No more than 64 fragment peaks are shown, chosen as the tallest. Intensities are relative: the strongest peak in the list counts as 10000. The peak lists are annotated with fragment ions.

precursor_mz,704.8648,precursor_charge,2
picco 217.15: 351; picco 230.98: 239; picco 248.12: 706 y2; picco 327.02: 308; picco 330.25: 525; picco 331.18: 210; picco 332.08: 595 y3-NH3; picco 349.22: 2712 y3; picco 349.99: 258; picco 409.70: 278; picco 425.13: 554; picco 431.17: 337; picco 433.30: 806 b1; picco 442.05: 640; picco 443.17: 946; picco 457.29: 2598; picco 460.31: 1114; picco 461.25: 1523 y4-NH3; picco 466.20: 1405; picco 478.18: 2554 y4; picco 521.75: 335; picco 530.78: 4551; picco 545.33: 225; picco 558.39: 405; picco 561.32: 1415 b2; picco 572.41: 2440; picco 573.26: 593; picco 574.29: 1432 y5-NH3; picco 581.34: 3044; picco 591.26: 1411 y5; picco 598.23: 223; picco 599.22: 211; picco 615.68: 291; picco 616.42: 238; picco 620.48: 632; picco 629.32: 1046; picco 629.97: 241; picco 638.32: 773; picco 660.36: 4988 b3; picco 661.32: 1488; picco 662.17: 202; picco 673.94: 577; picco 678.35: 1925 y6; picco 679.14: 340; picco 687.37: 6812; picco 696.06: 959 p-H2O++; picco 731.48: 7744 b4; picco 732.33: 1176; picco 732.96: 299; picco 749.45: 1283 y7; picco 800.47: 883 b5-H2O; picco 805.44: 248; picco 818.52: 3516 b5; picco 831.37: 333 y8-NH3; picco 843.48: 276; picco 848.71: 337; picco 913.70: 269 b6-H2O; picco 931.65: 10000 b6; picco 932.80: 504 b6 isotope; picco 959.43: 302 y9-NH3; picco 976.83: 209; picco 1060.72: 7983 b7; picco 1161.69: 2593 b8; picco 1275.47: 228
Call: [+304.2071]-QQVASLETND, probability 0.99
Modified residues: a TMTpro tag on the N-terminus
Formula: C52[13C]7H98N14[15N]2O23
Mass error: -1.1 ppm
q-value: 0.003
Protein's organism: Homo sapiens
Precursor neutral mass: 1407.715 Da
Specificity: one end was not made by the enzyme

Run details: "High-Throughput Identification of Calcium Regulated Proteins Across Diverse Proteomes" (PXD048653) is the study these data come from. The sample is from Homo sapiens. Proteome integral solubility alteration (PISA) thermal stability assays were used to find proteins whose thermostability changes with calcium, across human cell lysate, yeast lysate and mouse mitochondria. In these runs, HEK293T lysates treated with EGTA, calcium, magnesium or calcium plus magnesium were heated over a 42-62 °C gradient, and the soluble fractions were TMTpro-multiplexed and fractionated. Proteins were cut into peptides with trypsin. Which instrument and fragmentation? Orbitrap Eclipse and CID. Fragment m/z values are accurate only to about 0.5.